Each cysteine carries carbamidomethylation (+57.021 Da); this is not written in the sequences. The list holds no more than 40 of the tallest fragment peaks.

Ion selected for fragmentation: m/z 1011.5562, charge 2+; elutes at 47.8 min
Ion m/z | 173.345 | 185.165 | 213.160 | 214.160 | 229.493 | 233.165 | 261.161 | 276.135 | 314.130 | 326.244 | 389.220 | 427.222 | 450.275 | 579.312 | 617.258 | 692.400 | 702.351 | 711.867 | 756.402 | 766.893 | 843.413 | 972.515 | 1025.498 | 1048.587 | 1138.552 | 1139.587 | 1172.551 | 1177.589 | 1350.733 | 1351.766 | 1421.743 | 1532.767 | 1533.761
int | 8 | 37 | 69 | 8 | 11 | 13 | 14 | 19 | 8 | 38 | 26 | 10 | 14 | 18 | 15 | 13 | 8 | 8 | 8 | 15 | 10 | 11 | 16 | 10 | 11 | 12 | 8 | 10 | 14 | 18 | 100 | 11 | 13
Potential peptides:
1. LVIFQPFENEIIEGFVK, 0.99
Mods: none
Formula: C98H148N20O26
Precursor error: +5.2 ppm
Intensity explained: 73%
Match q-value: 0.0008
Fragment annotation: 450.275 -> y4; 579.312 -> y5; 692.400 -> y6; 1048.587 -> y9; 1177.589 -> y10; 1421.743 -> y12; 213.160 -> b2; 326.244 -> b3; 702.351 -> y12-H2O++; 1532.767 -> y13-NH3; 766.893 -> y13-NH3++; 185.165 -> a2; 233.165 -> int. IF-CO; 261.161 -> int. IF; 276.135 -> int. FQ; 389.220 -> int. IFQ; 617.258 -> int. PFENE; 1533.761 -> y13-NH3 iso1

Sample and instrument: Digestion was done with trypsin. Fragmentation type: HCD.